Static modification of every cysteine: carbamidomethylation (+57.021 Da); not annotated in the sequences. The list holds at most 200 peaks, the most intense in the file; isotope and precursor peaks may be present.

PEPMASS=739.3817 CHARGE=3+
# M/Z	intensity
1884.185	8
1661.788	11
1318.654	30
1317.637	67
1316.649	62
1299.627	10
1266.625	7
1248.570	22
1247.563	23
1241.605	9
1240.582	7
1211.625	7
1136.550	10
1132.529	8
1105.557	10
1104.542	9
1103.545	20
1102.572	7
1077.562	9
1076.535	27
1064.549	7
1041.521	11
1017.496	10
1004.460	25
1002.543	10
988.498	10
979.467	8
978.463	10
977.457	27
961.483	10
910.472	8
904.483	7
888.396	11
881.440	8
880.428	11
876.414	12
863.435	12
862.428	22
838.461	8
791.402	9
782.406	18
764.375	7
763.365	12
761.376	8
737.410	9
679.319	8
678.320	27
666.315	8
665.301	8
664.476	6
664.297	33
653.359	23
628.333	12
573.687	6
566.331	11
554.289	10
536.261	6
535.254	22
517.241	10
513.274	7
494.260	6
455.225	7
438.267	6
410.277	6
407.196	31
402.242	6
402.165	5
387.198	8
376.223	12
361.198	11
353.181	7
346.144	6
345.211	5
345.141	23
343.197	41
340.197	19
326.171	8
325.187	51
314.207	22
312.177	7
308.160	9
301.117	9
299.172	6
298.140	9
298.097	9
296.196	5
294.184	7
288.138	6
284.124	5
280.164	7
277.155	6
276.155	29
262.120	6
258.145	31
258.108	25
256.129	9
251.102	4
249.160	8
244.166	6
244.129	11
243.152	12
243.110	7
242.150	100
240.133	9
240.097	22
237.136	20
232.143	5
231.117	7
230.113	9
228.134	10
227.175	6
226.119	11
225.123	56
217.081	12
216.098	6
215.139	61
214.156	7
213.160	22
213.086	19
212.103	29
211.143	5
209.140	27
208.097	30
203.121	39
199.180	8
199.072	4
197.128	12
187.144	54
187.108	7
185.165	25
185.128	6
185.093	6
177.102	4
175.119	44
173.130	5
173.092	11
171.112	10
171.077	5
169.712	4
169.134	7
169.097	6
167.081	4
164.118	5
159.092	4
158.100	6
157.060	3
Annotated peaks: 214.156 is a2, 225.123 is b2-NH3, 242.150 is b2, 243.152 is b2 M+1, 258.145 is y2-H2O, 276.155 is y2, 296.196 is int(TLV-H2O), 314.207 is int(TLV), 325.187 is b3-H2O, 326.171 is b3-NH3, 340.197 is int(PNK), 343.197 is b3, 345.141 is int(SEQ), 346.144 is int(SEQ) M+1, 407.196 is y3, 438.267 is b4-H2O, 455.225 is int(PNKD), 517.241 is y4-H2O, 535.254 is y4, 536.261 is y4 M+1, 653.359 is int(PNKDVV), 664.297 is y5, 665.301 is y5 M+1, 763.365 is y6, 764.375 is y6 M+1, 862.428 is y7, 863.435 is y7 M+1, 880.428 is y15++, 961.483 is b17-H2O++, 977.457 is y8, 978.463 is y8 M+1, 979.467 is y8 M+2, 1105.557 is y9, 1299.627 is y11-NH3, 1316.649 is y11
ID: LQTLVSEQPNKDVVEQMEK at M+1
Confidence: strong
Alternative assignments: none found
Modifications: none; Formula: C94H159N25O34S; Calculated mass: 2214.1202 Da; Cleavages seen: 12 of 18; Source protein: Kinectin (KTN1, Q86UP2); Residues: 717-735; Taxon: Homo sapiens; Neutral mass: 2215.123 Da (M+1 peak); Residues whose order the peaks leave open: L1-Q2, V5-Q8, P9-N10, E18-K19

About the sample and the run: Sample: Homo sapiens. Cleavage enzyme: trypsin. The spectra were recorded with HCD fragmentation.